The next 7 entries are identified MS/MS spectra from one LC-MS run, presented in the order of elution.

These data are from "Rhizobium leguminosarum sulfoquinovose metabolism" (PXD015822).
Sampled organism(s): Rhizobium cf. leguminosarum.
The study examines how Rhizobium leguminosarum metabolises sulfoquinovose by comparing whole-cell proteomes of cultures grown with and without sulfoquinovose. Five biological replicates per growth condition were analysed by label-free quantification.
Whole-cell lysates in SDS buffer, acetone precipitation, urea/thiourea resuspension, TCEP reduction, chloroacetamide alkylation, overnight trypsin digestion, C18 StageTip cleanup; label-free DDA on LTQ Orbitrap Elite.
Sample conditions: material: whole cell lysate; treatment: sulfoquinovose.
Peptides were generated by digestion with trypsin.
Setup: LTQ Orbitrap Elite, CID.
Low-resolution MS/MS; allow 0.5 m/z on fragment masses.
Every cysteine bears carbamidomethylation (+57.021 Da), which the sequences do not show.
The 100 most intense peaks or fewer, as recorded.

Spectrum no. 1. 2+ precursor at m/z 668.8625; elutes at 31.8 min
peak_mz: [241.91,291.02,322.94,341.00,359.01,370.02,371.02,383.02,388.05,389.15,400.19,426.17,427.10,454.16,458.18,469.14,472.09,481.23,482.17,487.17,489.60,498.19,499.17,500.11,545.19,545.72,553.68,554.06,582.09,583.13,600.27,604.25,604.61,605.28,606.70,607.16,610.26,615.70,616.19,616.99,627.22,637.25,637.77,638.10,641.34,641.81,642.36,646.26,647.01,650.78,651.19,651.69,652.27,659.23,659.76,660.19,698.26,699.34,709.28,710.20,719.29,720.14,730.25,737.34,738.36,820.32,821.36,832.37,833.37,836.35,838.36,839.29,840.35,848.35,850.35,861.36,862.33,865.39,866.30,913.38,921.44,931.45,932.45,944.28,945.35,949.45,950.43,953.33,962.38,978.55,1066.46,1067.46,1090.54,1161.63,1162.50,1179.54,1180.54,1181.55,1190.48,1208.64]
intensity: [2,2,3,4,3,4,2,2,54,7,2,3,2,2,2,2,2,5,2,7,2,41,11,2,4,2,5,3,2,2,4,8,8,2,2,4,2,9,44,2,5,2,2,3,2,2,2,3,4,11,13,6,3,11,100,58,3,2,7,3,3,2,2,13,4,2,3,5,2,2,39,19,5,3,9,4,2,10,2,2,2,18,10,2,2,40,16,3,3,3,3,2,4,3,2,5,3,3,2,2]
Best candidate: ETQIQHLVPGSK
Conf.: near certain
Chemical formula: C58H97N17O19 | Calculated mass: 1335.7147 Da | Measured neutral mass: 1335.710 Da
Assignments:
- 341.00: b3-H2O
- 359.01: b3
- 388.05: y4
- 389.15: y4+i
- 454.16: b4-H2O
- 487.17: y5
- 604.25: y11(2+)
- 659.76: precursor-H2O(2+)
- 709.28: a6
- 737.34: y7
- 738.36: y7+i
- 832.37: b7-H2O
- 848.35: y8-NH3
- 850.35: b7
- 865.39: y8
- 866.30: y8+i
- 931.45: b8-H2O
- 949.45: b8
- 950.43: b8+i
- 978.55: y9

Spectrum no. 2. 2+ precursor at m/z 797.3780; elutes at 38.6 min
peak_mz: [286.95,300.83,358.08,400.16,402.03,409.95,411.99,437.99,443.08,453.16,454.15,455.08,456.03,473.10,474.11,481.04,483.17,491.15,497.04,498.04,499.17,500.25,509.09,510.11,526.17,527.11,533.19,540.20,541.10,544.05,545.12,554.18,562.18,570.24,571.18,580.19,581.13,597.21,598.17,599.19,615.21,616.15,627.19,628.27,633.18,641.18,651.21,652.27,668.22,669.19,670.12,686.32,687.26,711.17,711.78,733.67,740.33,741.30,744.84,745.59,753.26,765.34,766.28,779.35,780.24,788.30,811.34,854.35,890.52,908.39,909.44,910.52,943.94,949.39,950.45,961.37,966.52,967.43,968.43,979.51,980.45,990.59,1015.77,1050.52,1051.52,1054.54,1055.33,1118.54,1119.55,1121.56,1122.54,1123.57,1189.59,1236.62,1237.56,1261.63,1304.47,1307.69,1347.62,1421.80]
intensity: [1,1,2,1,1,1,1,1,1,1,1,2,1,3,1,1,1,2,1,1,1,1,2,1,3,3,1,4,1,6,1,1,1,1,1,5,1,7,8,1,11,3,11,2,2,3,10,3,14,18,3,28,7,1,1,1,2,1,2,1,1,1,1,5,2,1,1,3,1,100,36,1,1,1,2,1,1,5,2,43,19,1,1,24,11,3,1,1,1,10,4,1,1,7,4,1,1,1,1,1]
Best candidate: ATNADAAAPALSSYDR
Conf.: near certain
Chemical formula: C66H104N20O26 | Calculated mass: 1592.7431 Da | Measured neutral mass: 1592.741 Da
Assignments:
- 358.08: b4
- 473.10: b5
- 474.11: b5+i
- 526.17: b6-H2O
- 527.11: b6-NH3
- 540.20: y4
- 541.10: y4+i
- 544.05: b6
- 545.12: b6+i
- 597.21: b7-H2O
- 598.17: b7-NH3
- 599.19: b7-NH3+i
- 615.21: b7
- 616.15: b7+i
- 627.19: y5
- 628.27: y5+i
- 668.22: b8-H2O
- 669.19: b8-NH3
- 670.12: b8-NH3+i
- 686.32: b8
- 687.26: b8+i
- 740.33: y6
- 854.35: b10
- 908.39: y8
- 909.44: y8+i
- 967.43: b11
- 968.43: b11+i
- 979.51: y9
- 980.45: y9+i
- 1050.52: y10
- 1051.52: y10+i
- 1054.54: b12
- 1121.56: y11
- 1122.54: y11+i
- 1236.62: y12
- 1237.56: y12+i

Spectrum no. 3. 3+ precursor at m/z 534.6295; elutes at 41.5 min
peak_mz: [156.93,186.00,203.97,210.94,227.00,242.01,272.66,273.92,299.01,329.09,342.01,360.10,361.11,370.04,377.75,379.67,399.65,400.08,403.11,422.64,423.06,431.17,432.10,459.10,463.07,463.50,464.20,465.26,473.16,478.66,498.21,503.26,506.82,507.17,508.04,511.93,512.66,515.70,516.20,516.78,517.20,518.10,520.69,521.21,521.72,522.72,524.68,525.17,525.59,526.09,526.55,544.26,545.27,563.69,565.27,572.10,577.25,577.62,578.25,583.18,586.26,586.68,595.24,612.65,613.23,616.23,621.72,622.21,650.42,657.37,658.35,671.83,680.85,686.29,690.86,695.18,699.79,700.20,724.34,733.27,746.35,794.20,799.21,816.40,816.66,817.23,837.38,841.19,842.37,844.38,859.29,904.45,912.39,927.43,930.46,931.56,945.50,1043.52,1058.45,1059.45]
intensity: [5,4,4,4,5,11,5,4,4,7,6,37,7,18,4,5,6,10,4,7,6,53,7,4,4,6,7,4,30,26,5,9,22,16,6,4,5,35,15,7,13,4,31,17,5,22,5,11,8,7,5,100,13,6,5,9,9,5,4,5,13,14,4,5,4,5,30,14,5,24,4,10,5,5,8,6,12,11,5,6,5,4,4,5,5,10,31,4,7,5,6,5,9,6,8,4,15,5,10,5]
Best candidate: LKTEQEDTILAGVGK
Conf.: near certain
Chemical formula: C69H120N18O25 | Calculated mass: 1600.8672 Da | Measured neutral mass: 1600.867 Da
Assignments:
- 203.97: y2
- 242.01: b2
- 360.10: y4
- 361.11: y4+i
- 379.67: y8(2+)
- 422.64: b7(2+)
- 431.17: y5
- 432.10: y5+i
- 473.16: b8(2+)
- 520.69: b9-H2O(2+)
- 544.26: y6
- 545.27: y6+i
- 577.25: b10-H2O(2+)
- 586.68: b10(2+)
- 621.72: b11(2+)
- 657.37: y7
- 658.35: y7+i
- 671.83: y13-H2O(2+)
- 680.85: y13(2+)
- 699.79: b13(2+)
- 844.38: b7
- 945.50: b8
- 1058.45: b9
- 1059.45: b9+i

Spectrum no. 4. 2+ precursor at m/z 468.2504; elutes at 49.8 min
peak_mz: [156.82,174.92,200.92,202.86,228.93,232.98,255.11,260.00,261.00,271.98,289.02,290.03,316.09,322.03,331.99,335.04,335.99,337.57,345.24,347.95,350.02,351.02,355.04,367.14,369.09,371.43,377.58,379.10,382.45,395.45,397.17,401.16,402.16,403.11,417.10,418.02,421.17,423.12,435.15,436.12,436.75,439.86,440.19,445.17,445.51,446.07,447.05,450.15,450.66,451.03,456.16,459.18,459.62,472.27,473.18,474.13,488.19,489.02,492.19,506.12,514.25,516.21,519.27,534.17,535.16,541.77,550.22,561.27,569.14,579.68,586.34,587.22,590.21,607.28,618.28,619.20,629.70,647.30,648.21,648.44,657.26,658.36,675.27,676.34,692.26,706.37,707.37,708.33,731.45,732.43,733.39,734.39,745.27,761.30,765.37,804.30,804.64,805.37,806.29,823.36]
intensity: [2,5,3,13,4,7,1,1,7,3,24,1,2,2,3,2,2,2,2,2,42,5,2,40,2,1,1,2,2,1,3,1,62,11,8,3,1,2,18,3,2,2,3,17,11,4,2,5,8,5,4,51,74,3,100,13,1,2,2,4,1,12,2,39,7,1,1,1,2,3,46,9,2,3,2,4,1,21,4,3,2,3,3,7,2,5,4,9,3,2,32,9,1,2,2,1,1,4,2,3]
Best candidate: SDFLALNR
Conf.: near certain
Chemical formula: C41H66N12O13 | Calculated mass: 934.4872 Da | Measured neutral mass: 934.486 Da
Assignments:
- 202.86: b2
- 289.02: y2
- 322.03: a3
- 331.99: b3-H2O
- 350.02: b3
- 351.02: b3+i
- 367.14: y6(2+)
- 402.16: y3
- 403.11: y3+i
- 435.15: a4
- 445.17: b4-H2O
- 456.16: y4-NH3
- 459.62: precursor-H2O(2+)
- 473.18: y4
- 474.13: y4+i
- 516.21: b5-H2O
- 534.17: b5
- 535.16: b5+i
- 586.34: y5
- 587.22: y5+i
- 647.30: b6
- 648.21: b6+i
- 733.39: y6
- 734.39: y6+i
- 761.30: b7

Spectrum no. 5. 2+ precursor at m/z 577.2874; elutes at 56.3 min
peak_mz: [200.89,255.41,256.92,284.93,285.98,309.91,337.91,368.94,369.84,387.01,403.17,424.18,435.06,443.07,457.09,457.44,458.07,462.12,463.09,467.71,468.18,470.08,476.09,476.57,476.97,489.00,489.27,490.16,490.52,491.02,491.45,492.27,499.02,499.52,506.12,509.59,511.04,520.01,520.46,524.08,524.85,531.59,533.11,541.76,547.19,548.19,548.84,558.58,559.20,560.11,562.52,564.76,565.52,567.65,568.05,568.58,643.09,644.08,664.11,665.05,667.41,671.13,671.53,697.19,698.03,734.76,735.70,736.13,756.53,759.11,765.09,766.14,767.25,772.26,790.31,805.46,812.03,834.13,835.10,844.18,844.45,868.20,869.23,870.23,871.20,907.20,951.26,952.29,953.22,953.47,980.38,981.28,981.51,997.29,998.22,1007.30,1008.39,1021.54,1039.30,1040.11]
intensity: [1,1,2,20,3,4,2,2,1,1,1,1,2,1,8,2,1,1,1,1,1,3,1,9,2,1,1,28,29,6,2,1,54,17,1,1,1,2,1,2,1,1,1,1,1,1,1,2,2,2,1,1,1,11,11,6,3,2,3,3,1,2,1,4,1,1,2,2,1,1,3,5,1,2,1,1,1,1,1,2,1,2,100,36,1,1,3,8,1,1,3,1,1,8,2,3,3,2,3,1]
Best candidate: GVQPEWFYK
Conf.: near certain
Chemical formula: C57H76N12O14 | Calculated mass: 1152.5604 Da | Measured neutral mass: 1152.560 Da
Assignments:
- 284.93: b3
- 309.91: y2
- 435.06: y6(2+)
- 457.09: y3
- 490.16: y7-H2O(2+)
- 499.02: y7(2+)
- 568.05: precursor-H2O(2+)
- 643.09: y4
- 697.19: b6
- 698.03: b6+i
- 772.26: y5
- 844.18: b7
- 869.23: y6
- 870.23: y6+i
- 980.38: y7-NH3
- 981.28: y7-NH3+i
- 997.29: y7
- 998.22: y7+i
- 1007.30: b8

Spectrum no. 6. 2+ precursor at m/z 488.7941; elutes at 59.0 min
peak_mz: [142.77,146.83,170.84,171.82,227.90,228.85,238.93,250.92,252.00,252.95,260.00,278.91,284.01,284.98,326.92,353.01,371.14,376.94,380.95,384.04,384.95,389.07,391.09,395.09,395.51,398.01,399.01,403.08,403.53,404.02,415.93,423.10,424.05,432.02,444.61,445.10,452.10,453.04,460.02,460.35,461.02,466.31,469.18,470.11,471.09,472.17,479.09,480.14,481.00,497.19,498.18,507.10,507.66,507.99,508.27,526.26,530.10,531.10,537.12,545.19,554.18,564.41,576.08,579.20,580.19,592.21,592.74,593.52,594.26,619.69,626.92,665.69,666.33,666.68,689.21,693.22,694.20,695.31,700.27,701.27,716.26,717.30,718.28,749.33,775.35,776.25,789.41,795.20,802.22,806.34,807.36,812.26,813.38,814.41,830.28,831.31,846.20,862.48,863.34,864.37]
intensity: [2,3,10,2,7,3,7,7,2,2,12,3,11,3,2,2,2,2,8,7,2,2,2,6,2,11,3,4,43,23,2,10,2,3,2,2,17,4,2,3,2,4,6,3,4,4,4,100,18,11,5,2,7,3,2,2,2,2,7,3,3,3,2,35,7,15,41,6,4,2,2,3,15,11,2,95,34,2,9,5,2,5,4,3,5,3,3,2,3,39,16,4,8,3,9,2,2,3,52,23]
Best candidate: LGINVGYLK
Conf.: near certain
Chemical formula: C46H77N11O12 | Calculated mass: 975.5753 Da | Measured neutral mass: 975.574 Da
Assignments:
- 170.84: b2
- 260.00: y2
- 284.01: b3
- 398.01: b4
- 399.01: b4+i
- 403.53: y7(2+)
- 423.10: y3
- 424.05: y3+i
- 469.18: a5
- 480.14: y4
- 481.00: y4+i
- 497.19: b5
- 537.12: b6-NH3
- 554.18: b6
- 579.20: y5
- 580.19: y5+i
- 693.22: y6
- 694.20: y6+i
- 700.27: b7-NH3
- 701.27: b7-NH3+i
- 717.30: b7
- 806.34: y7
- 807.36: y7+i
- 812.26: b8-H2O
- 813.38: b8-NH3
- 814.41: b8-NH3+i
- 830.28: b8
- 831.31: b8+i
- 863.34: y8
- 864.37: y8+i

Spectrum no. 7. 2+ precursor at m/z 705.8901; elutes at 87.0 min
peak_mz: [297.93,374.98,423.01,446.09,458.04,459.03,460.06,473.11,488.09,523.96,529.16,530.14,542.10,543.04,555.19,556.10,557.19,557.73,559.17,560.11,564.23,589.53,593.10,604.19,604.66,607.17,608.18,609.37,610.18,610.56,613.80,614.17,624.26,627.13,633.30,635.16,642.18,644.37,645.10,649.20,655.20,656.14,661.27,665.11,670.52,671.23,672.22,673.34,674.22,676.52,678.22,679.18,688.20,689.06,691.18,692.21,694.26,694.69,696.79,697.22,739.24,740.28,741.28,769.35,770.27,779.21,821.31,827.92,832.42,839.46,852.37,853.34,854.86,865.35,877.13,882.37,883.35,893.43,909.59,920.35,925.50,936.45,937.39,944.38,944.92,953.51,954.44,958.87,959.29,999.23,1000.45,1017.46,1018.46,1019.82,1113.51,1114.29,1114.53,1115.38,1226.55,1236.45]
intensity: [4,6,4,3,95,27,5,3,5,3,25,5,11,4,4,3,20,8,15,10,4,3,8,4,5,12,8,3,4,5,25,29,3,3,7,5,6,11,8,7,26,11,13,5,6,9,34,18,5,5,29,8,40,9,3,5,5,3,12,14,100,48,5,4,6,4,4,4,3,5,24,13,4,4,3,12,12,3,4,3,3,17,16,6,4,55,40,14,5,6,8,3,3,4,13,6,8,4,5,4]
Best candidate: ALINM(+15.99)LPLAPGER
Conf.: near certain
Chemical formula: C62H107N17O18S | Calculated mass: 1409.7701 Da | Measured neutral mass: 1409.766 Da
Assignments:
- 458.04: y4
- 459.03: y4+i
- 529.16: y5
- 530.14: y5+i
- 542.10: b5-NH3
- 543.04: b5-NH3+i
- 557.19: y10(2+)
- 559.17: b5
- 613.80: y11(2+)
- 624.26: y6-H2O
- 642.18: y6
- 655.20: b6-NH3
- 656.14: b6-NH3+i
- 661.27: y12-H2O(2+)
- 672.22: b6
- 673.34: b6+i
- 696.79: precursor-H2O(2+)
- 739.24: y7
- 740.28: y7+i
- 769.35: b7
- 852.37: y8
- 853.34: y8+i
- 865.35: b8-NH3
- 882.37: b8
- 936.45: b9-NH3
- 953.51: b9
- 954.44: b9+i
- 1113.51: y10
- 1226.55: y11